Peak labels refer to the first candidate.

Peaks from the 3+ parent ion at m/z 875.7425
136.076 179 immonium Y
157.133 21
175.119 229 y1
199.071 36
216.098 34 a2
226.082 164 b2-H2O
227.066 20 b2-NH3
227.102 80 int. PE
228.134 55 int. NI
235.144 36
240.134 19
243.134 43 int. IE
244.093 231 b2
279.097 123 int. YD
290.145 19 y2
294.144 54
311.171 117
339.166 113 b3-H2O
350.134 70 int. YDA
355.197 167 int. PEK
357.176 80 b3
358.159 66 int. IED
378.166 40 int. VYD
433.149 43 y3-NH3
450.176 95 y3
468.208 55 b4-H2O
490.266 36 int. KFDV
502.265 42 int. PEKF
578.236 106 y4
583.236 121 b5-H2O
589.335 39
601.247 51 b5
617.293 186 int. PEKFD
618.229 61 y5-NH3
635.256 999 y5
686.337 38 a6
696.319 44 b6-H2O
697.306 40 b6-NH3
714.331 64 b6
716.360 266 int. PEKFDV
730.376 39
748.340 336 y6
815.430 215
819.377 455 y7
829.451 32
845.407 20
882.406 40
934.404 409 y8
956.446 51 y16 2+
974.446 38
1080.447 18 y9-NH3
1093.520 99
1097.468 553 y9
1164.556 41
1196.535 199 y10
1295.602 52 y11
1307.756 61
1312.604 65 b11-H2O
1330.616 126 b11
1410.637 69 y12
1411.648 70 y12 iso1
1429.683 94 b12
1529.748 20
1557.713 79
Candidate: ENIEDLPEKFDVVYDAIGQC(cam)DR (confident, 99%)
PTMs: carbamidomethylation on C20
Theoretical neutral mass: 2624.2064 Da
Precursor error: -0.3 ppm
Explained intensity: 87%
Bonds covered: 16 of 21
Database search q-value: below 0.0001
Taxon: Cajanus cajan
Precursor neutral mass: 2624.206 Da

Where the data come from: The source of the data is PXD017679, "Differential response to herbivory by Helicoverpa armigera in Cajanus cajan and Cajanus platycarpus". Sample origin: Cajanus cajan. The digestion used trypsin. Instrument for these spectra: Q Exactive HF.